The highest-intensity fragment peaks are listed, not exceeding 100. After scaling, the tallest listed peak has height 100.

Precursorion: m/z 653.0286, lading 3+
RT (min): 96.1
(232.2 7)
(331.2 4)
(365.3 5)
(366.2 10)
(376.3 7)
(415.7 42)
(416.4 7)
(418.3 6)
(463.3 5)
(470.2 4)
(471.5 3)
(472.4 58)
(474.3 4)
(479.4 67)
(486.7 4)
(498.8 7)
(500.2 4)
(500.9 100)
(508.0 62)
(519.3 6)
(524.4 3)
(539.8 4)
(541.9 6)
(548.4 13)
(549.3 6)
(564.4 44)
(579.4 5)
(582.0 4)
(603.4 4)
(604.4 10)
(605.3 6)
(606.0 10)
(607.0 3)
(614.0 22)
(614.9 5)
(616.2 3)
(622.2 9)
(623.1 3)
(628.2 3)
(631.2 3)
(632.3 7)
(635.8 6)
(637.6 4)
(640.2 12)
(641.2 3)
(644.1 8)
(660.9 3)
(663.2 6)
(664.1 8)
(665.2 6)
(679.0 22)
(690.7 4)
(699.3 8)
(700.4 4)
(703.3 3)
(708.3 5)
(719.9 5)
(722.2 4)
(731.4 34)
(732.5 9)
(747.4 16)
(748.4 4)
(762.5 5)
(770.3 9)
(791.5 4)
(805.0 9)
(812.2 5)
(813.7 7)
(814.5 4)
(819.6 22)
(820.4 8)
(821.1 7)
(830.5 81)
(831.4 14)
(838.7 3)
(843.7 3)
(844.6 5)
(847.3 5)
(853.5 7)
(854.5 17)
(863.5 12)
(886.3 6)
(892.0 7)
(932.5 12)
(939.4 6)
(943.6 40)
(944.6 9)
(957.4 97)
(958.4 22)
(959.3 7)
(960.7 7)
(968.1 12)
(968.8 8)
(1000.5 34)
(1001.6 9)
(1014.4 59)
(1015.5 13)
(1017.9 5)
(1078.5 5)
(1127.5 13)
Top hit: [+229.1629]-SVTDVVIGPLC[+125.0477]TSVGR
Probability: 99%
Alternative assignments: none
Modified residues: a TMT 6/10/11-plex tag on the N-terminus and N-ethylmaleimide on C11 | Chemical formula: C82[13C]4H146N21[15N]O27S | Backbone bonds with an ion: 11 of 15 | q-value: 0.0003 | Protein: Caveolin-2 (Cav2, Q9WVC3) | Position in protein: 135-150 | Neutral mass: 1956.064 Da | Stretches of unproven order: S1-D4, P9-L10
Fragment annotation: 500.9 b8 2+ | 957.4 y8 | 830.5 b6 | 479.4 y8 2+ | 508.0 y9 2+ | 1014.4 y9 | 472.4 b7 2+ | 564.4 y10 2+ | 415.7 b6 2+ | 943.6 b7 | 1000.5 b8 | 731.4 b5 | 958.4 y8 iso1 | 614.0 y11 2+ | 854.5 b14-H2O 2+ | 747.4 y6 | 831.4 b6 iso1 | 1127.5 y10 | 1015.5 y9 iso1 | 863.5 b14 2+ | 606.0 b10 2+ | 366.2 b5 2+ | 732.5 b5 iso1 | 944.6 b7 iso1 | 1001.6 b8 iso1 | 770.3 b12 2+ | 805.0 b13-H2O 2+ | 632.3 b4 | 892.0 b15 2+ | 418.3 y4 | 519.3 y5 | 719.9 b11 2+ | 331.2 y3 | 748.4 y6 iso1

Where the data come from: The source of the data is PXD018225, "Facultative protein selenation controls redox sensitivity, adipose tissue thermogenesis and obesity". Sample: Mus musculus. Enzyme used for proteolysis: trypsin. Precursors were fragmented using CID; instrument: LTQ Orbitrap Velos. Fragment tolerance: 0.5 m/z.